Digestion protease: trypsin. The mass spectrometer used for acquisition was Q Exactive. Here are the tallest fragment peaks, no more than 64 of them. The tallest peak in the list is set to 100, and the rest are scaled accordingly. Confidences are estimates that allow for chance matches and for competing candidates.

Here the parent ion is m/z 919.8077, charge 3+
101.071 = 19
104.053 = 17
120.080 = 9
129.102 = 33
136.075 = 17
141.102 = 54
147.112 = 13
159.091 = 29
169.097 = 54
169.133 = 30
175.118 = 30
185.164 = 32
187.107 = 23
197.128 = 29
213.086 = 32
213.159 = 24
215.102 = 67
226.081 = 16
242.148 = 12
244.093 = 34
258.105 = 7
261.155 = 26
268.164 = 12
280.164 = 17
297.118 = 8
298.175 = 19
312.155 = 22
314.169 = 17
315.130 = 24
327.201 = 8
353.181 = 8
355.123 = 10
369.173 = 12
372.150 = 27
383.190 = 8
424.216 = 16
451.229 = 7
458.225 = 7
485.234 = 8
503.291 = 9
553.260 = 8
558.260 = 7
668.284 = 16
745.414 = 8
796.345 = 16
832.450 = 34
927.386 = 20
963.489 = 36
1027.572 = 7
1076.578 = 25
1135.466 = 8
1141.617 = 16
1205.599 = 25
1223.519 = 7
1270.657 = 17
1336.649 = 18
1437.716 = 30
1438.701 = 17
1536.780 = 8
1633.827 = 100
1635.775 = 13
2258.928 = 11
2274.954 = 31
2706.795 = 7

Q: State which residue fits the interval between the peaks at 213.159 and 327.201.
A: Gap of 114.042 observed, consistent with residue mass 114.043 for asparagine (N).

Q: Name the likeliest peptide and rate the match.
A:
  IVNEQIQADLPVTMEIMSLEEAKR | 0.99

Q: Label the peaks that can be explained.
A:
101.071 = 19 [imm Q]
104.053 = 17 [imm M]
120.080 = 9 [?]
129.102 = 33 [?]
136.075 = 17 [?]
141.102 = 54 [?]
147.112 = 13 [?]
159.091 = 29 [?]
169.097 = 54 [?]
169.133 = 30 [?]
175.118 = 30 [y1]
185.164 = 32 [a2]
187.107 = 23 [?]
197.128 = 29 [?]
213.086 = 32 [?]
213.159 = 24 [b2]
215.102 = 67 [?]
226.081 = 16 [?]
242.148 = 12 [?]
244.093 = 34 [?]
258.105 = 7 [?]
261.155 = 26 [?]
268.164 = 12 [?]
280.164 = 17 [int(PVT-H2O)]
297.118 = 8 [?]
298.175 = 19 [int(PVT)]
312.155 = 22 [?]
314.169 = 17 [?]
315.130 = 24 [int(QAD)]
327.201 = 8 [b3]
353.181 = 8 [?]
355.123 = 10 [?]
369.173 = 12 [?]
372.150 = 27 [int(NEQ)]
383.190 = 8 [?]
424.216 = 16 [?]
451.229 = 7 [?]
458.225 = 7 [int(EEAK)]
485.234 = 8 [int(NEQI)]
503.291 = 9 [y4]
553.260 = 8 [?]
558.260 = 7 [int(PVTME)]
668.284 = 16 [?]
745.414 = 8 [y6]
796.345 = 16 [?]
832.450 = 34 [y7]
927.386 = 20 [?]
963.489 = 36 [y8]
1027.572 = 7 [?]
1076.578 = 25 [y9]
1135.466 = 8 [?]
1141.617 = 16 [?]
1205.599 = 25 [y10]
1223.519 = 7 [?]
1270.657 = 17 [?]
1336.649 = 18 [y11]
1437.716 = 30 [y12]
1438.701 = 17 [?]
1536.780 = 8 [y13]
1633.827 = 100 [y14]
1635.775 = 13 [?]
2258.928 = 11 [?]
2274.954 = 31 [?]
2706.795 = 7 [?]

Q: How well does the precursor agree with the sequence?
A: That is an error of -2.7 ppm, since the calculated m/z is 919.8102.